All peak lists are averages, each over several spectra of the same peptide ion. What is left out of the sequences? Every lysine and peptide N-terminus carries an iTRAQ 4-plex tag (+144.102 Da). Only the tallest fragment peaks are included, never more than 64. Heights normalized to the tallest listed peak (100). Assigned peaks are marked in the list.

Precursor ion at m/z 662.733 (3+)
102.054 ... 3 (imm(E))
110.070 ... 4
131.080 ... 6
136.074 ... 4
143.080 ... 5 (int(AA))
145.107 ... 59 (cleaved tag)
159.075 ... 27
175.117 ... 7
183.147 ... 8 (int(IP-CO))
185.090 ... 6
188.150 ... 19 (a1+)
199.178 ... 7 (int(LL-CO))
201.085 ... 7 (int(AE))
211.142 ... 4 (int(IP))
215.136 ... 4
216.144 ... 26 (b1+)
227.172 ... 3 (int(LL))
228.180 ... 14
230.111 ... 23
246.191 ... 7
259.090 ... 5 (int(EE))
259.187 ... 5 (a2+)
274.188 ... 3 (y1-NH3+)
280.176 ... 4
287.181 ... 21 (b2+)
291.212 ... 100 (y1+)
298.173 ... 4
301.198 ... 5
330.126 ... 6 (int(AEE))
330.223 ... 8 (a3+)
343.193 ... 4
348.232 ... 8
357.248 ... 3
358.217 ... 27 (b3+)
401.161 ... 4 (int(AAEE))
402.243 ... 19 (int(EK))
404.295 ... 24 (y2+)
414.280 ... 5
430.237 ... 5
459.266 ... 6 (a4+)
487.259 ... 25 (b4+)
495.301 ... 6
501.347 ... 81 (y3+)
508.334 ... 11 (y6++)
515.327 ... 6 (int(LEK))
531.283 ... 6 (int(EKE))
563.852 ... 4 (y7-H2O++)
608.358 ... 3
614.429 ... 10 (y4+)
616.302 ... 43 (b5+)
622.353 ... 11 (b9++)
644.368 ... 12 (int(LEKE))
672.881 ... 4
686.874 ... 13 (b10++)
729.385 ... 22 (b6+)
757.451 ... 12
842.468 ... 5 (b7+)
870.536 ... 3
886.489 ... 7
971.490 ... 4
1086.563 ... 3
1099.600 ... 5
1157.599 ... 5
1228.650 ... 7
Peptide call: AAAEELLEKEIPLK 0.99
Molecular formula: C82[13C]9H156N19[15N]3O26 | Explained intensity: 76% | Cleavages seen: 13 of 13 | Source protein: Small ribosomal subunit protein bS1c (RPS1, Q93VC7) | Residues whose order the peaks leave open: none

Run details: Source organism: Arabidopsis thaliana. How were the ions fragmented? By HCD.